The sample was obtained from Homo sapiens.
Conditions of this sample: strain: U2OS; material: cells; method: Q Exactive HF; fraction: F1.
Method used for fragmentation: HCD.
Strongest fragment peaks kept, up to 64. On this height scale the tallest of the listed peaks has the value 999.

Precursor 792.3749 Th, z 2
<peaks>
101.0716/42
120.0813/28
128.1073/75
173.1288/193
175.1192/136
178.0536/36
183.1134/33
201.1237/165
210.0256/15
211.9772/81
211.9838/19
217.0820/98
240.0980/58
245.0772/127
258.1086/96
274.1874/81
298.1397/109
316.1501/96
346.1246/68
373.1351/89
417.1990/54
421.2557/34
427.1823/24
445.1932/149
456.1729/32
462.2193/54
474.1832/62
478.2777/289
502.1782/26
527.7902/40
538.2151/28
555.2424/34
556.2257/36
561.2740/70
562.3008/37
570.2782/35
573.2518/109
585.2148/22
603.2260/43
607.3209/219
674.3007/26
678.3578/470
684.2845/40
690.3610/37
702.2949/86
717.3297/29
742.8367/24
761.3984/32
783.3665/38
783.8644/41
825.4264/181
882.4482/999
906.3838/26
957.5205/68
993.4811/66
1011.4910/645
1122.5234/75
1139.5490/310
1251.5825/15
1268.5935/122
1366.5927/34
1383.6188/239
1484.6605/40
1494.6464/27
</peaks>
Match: VTDEQEGFAEGFVR
Confidence in the match: high, 99%
Modified residues: none
Calculated mass: 1582.7264 Da
Mass error: +5.6 ppm
Explained intensity: 90%
Cleavages seen: 13 of 13
Source protein: Transcription factor Jun (JUN, P05412)
Taxon: Homo sapiens
Measured neutral mass: 1582.735 Da
Residues whose order the peaks leave open: none
Peak labels:
101.0716  Imm-Q
120.0813  Imm-F
173.1288  a(2)+
175.1192  y(1)+
183.1134  b(2)-H2O+
201.1237  b(2)+
217.0820  internal TD
240.0980  internal EQ-H2O
245.0772  internal DE
258.1086  internal EQ
274.1874  y(2)+
298.1397  b(3)-H2O+
316.1501  b(3)+
346.1246  internal TDE
373.1351  internal DEQ
417.1990  a(4)+
421.2557  y(3)+
427.1823  b(4)-H2O+
445.1932  b(4)+
474.1832  internal TDEQ
478.2777  y(4)+
502.1782  internal DEQE
555.2424  b(5)-H2O+
556.2257  b(5)-NH3+
561.2740  y(10)-H2O++
570.2782  y(10)++
573.2518  b(5)+
607.3209  y(5)+
674.3007  a(6)+
678.3578  y(6)+
684.2845  b(6)-H2O+
702.2949  b(6)+
742.8367  y(13)++
783.3665  precursor-H2O++
783.8644  precursor-NH3++
825.4264  y(7)+
882.4482  y(8)+
906.3838  b(8)+
993.4811  y(9)-H2O+
1011.4910  y(9)+
1122.5234  y(10)-NH3+
1139.5490  y(10)+
1268.5935  y(11)+
1366.5927  y(12)-NH3+
1383.6188  y(12)+
1484.6605  y(13)+